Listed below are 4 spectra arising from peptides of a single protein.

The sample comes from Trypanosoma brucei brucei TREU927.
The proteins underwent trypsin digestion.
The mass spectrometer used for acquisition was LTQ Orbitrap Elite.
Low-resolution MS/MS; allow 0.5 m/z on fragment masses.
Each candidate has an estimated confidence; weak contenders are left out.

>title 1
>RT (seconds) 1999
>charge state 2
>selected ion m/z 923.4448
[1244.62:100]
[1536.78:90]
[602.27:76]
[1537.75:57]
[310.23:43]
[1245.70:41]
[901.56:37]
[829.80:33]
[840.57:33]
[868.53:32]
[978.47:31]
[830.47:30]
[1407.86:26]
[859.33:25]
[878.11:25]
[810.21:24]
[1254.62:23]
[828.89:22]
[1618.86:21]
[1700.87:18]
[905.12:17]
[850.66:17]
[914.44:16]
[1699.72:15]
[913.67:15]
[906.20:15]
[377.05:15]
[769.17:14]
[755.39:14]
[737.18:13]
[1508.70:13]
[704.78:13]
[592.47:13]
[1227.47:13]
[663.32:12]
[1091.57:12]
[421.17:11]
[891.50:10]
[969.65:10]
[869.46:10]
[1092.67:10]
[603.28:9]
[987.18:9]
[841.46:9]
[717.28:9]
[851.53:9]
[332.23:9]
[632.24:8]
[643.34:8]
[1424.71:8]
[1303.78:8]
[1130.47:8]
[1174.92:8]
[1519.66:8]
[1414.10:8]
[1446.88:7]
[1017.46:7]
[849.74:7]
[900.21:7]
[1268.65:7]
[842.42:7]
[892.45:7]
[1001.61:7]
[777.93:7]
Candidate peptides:
* RAPPGLYITC[+57.0215]DYEYK - almost certain, 99%
Fragment ions: 310.23: y2, 421.17: y3-18, 592.47: b6, 602.27: y4, 603.28: y4 isotope, 717.28: y5, 755.39: b7, 810.21: y13^2+, 840.57: a8, 850.66: b14^2+ or b8-18, 859.33: y6-18, 868.53: b8, 869.46: b8 isotope, 914.44: precursor-18^2+, 969.65: b9, 978.47: y7, 1091.57: y8, 1092.67: y8 isotope, 1244.62: b11, 1245.70: b11 isotope, 1254.62: y9, 1407.86: b12, 1424.71: y11, 1519.66: b13-17, 1536.78: b13, 1537.75: b13 isotope, 1618.86: y13, 1699.72: b14, 1700.87: b14 isotope

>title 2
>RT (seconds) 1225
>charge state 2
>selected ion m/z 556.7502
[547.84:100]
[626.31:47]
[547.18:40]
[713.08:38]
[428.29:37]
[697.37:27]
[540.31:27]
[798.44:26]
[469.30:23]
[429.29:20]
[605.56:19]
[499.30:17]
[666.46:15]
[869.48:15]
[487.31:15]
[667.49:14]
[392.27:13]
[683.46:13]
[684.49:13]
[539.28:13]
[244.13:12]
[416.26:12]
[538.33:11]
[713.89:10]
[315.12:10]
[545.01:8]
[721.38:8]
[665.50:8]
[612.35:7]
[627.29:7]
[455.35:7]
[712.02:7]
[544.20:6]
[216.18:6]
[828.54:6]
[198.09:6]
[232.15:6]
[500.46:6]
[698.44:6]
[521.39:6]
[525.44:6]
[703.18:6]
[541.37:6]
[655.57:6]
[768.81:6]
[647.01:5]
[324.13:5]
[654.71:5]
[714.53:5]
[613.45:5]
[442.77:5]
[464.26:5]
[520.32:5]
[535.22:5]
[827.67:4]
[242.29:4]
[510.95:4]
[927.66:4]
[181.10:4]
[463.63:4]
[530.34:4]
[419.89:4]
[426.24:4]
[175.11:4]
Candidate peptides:
* GWATAAYC[+57.0215]GR - almost certain, 99%
Fragment ions: 175.11: y1, 216.18: a2, 232.15: y2, 244.13: b2, 315.12: b3, 392.27: y3, 416.26: b4, 469.30: b5-18, 487.31: b5, 530.34: a6, 538.33: y4-17, 540.31: b6-18, 541.37: b6-18 isotope, 547.84: precursor-18^2+, 626.31: y5, 627.29: y5 isotope, 697.37: y6, 698.44: y6 isotope, 721.38: b7, 798.44: y7, 869.48: y8

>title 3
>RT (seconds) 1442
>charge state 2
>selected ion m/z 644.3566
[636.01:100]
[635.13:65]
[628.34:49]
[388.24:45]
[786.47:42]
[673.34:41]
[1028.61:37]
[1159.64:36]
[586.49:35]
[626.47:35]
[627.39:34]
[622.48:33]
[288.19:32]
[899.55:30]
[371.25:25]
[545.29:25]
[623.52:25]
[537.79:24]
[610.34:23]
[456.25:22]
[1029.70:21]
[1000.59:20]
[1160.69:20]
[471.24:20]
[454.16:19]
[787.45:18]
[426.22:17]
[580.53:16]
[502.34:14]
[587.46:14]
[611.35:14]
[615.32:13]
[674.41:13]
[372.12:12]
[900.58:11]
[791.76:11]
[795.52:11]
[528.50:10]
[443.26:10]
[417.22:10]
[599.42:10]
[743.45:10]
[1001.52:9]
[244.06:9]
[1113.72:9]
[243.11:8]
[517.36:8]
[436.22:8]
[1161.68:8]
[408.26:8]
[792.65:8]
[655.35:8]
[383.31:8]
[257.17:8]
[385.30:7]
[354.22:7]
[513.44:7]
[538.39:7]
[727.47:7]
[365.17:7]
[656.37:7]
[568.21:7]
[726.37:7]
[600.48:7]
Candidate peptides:
* KMELLQQELR - almost certain, 99%
Fragment ions: 243.11: b2-17, 288.19: y2, 371.25: b3-18, 417.22: y3, 436.22: b7^2+, 502.34: b4, 545.29: y4, 580.53: y9^2+, 615.32: b5, 635.13: precursor-18^2+, 655.35: y5-18, 673.34: y5, 674.41: y5 isotope, 726.37: b6-17, 743.45: b6, 786.47: y6, 787.45: y6 isotope, 899.55: y7, 900.58: y7 isotope, 1000.59: b8, 1001.52: b8 isotope, 1028.61: y8, 1029.70: y8 isotope, 1113.72: b9, 1159.64: y9, 1160.69: y9 isotope

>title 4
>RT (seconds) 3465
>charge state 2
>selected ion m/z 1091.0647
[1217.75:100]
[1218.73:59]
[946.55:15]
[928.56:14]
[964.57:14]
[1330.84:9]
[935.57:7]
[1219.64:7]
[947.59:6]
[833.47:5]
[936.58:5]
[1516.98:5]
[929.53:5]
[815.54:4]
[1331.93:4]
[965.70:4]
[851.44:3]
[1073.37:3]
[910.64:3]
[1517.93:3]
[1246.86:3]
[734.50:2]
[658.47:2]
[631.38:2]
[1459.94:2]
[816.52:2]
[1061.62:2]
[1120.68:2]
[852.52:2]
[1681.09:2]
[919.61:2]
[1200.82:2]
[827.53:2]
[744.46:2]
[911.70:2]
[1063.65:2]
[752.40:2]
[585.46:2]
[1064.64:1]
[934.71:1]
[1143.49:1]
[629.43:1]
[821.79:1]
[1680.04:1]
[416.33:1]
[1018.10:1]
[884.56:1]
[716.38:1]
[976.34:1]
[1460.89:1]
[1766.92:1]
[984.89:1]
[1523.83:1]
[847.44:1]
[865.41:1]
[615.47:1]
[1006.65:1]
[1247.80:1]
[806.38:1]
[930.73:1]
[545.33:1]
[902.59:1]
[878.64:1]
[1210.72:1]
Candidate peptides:
* VLTTSYGEIPGGAGGYLEQLR - almost certain, 99%
Fragment ions: 416.33: y3, 658.47: y5, 833.47: b8-18, 851.44: b8, 852.52: b8 isotope, 935.57: y8, 946.55: b9-18, 964.57: b9, 965.70: b9 isotope, 1006.65: y9, 1061.62: b10, 1217.75: y12, 1218.73: y12 isotope, 1246.86: b13, 1247.80: b13 isotope, 1330.84: y13, 1331.93: y13 isotope, 1459.94: y14, 1460.89: y14 isotope, 1516.98: y15, 1517.93: y15 isotope, 1523.83: b16

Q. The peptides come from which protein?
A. Uncharacterized protein (Tb06.28P18.330, Q585Q1).

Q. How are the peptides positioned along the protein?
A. RAPPGLYITCDYEYK (28-42), VLTTSYGEIPGGAGGYLEQLR (319-339), GWATAAYCGR (399-408), KMELLQQELR (501-510).

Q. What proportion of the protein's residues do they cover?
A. Residues covered: 56; residues in the protein: 514; coverage: 11%.